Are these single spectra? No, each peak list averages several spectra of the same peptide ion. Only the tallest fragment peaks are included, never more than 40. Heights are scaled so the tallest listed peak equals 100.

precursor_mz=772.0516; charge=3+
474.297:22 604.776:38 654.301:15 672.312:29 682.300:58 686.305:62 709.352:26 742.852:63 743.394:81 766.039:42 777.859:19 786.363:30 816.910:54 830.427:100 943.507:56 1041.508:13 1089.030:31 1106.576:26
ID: HPYFHPPANFYISPGDVSLR
Chance of being right: 90%
Molecular formula: C110H152N28O28; Theoretical neutral mass: 2313.1331 Da; Share of listed intensity explained: 91%; Bond coverage: 7 of 19
Peak identities: y8+ = 830.43 | y7+ = 743.39 | b12++ = 742.85 | b11++ = 686.31 | b5+ = 682.30 | y9+ = 943.51 | y15++ = 816.91 | precursor-H2O+++ = 766.04 | b10++ = 604.78 | y19++ = 1089.03 | b13++ = 786.36 | y10+ = 1106.58 | y4+ = 474.30 | b13-NH3++ = 777.86 | a5+ = 654.30

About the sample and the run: This sample is of Zea mays origin. The experiment used CID for fragmentation.